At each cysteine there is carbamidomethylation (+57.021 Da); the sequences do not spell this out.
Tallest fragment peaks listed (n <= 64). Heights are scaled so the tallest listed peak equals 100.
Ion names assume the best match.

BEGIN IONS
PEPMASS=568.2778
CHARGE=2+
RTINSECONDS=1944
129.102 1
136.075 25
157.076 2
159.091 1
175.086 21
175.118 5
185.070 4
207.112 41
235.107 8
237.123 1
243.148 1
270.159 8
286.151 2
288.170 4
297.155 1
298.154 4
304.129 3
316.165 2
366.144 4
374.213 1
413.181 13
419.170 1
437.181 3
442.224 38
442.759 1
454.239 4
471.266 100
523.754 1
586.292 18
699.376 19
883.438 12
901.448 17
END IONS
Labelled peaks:
175.118 → y1+
374.213 → y3+
471.266 → y4+
586.292 → y5+
699.376 → y6+
901.448 → y7+
235.107 → b2+
437.181 → b3+
286.151 → y2-NH3+
454.239 → y4-NH3+
883.438 → y7-H2O+
442.224 → y7-H2O++
523.754 → y8-H2O++
419.170 → b3-H2O+
207.112 → a2+
288.170 → internal W[Oxidation]L-CO
297.155 → internal PAQ
316.165 → internal W[Oxidation]L
366.144 → internal YW[Oxidation]
136.075 → immonium Y
159.091 → immonium W
Rank 1: AYW[Oxidation]LDPAQR (0.90)
PTMs: oxidation on W3
Formula: C52H74N14O15
Monoisotopic mass: 1134.5458 Da
Intensity explained: 84%
Bond coverage: 6 of 8
Source protein: GldJ (gldJ, A5FJM9)
Neutral mass: 1134.541 Da

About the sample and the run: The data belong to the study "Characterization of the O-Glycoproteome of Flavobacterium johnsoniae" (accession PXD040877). Sample: Flavobacterium johnsoniae UW101. Conditions of this sample: strain: UW101; extract: SDS-PAGE gel bands, trypsin digest. The digestion used trypsin. Spectrometer: Orbitrap Fusion Lumos.